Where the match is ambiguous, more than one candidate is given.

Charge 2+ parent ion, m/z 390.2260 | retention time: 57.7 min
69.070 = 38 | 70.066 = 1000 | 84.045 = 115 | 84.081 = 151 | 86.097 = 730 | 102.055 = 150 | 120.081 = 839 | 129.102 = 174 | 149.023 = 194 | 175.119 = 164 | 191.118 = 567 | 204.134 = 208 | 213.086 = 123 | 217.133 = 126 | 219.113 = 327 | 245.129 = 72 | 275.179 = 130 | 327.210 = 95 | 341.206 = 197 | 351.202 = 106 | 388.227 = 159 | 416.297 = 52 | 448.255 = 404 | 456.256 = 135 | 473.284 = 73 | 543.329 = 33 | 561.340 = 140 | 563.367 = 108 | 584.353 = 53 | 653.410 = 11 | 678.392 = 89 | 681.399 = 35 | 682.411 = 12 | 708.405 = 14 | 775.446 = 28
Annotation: imm P = 70.066 | imm K-NH3 = 84.081 | imm L/I = 86.097 | imm F = 120.081 | y1-H2O = 129.102 | a2 = 191.118 | y2 = 204.134 | internal PF-CO = 217.133 | b2 = 219.113 | internal PF = 245.129 | y3 = 351.202 | y4 = 448.255 | y5 = 561.340 | y6 = 708.405
Peptide call: AFLPFGK
Posterior probability: 99%
Modifications: none
Chemical formula: C40H58N8O8
Explained intensity: 71%
Backbone bonds with an ion: 5 of 6
Precursor neutral mass: 778.437 Da
Likely co-fragmented peptide: RGIEKPPFELPDFIKR/5 at m/z 389.22, with y1 = 175.119 | b3 = 327.210 | y3 = 416.297 | b4 = 456.256 | y4 = 563.367 | b5 = 584.353 | y5 = 678.392 | b6 = 681.399 | y6 = 775.446

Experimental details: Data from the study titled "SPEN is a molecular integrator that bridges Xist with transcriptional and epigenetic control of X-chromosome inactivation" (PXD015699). Material from Mus musculus was analysed. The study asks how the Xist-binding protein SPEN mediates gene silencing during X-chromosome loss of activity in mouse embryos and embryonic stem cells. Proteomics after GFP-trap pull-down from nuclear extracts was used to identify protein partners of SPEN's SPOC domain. Recorded for this sample: material: nuclear extract; extract: GFP-trap immunoprecipitate. The sample was digested using trypsin. Mass spectrometer Q Exactive HF-X, fragmentation HCD.